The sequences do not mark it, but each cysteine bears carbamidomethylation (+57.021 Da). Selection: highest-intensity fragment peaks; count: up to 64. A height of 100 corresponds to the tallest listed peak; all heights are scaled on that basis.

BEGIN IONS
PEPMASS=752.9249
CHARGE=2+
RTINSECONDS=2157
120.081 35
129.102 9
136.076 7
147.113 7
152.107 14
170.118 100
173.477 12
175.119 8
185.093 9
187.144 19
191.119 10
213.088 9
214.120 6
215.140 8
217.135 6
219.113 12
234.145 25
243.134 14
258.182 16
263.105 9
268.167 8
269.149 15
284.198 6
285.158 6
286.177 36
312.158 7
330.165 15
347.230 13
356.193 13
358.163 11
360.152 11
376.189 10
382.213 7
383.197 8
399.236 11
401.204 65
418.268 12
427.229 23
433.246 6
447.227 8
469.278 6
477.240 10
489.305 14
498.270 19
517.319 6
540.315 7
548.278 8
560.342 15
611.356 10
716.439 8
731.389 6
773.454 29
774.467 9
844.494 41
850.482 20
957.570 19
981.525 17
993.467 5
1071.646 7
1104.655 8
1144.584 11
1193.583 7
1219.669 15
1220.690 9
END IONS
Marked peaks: Imm-F at 120.081, y1-H2O at 129.102, y1 at 147.113, internal GGV at 214.120, y2 at 234.145, a2 at 258.182, internal DF at 263.105, b2-H2O at 268.167, b2-NH3 at 269.149, internal AGGV at 285.158, b2 at 286.177, internal K[hydroxyisobutyryl]D at 330.165, y3 at 347.230, internal DFL at 376.189, b3-H2O at 383.197, b3 at 401.204, y4 at 418.268, internal DFLA at 447.227, internal K[hydroxyisobutyryl]DF at 477.240, y5 at 489.305, b4 at 548.278, y6 at 560.342, y8 at 716.439, y9 at 773.454, y10 at 844.494, y11 at 957.570, y12 at 1104.655, y13 at 1219.669
Suggested sequence: AK[hydroxyisobutyryl]DFLAGGVAAAISK (strong)
Modified residues: hydroxyisobutyrylation on K2
Calculated mass: 1503.8297 Da
Mass error: +3.7 ppm
Protein match: ADP/ATP translocase 2 (Slc25a5, P51881)
Protein positions: 9-23
Protein's organism: Mus musculus
Precursor neutral mass: 1503.835 Da

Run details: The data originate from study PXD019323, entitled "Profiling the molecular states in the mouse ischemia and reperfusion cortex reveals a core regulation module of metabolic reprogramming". Sample from Mus musculus. Brain tissue lysed in 8 M urea, reduced, alkylated, trypsin digested; lactylpeptides enriched with pan anti-lactyllysine antibody beads; nanoLC (EASY-nLC 1000, 15 cm C18) on Q Exactive Plus, DDA top 12. The peptides result from digestion with trypsin. Instrument = Q Exactive Plus; fragmentation = HCD.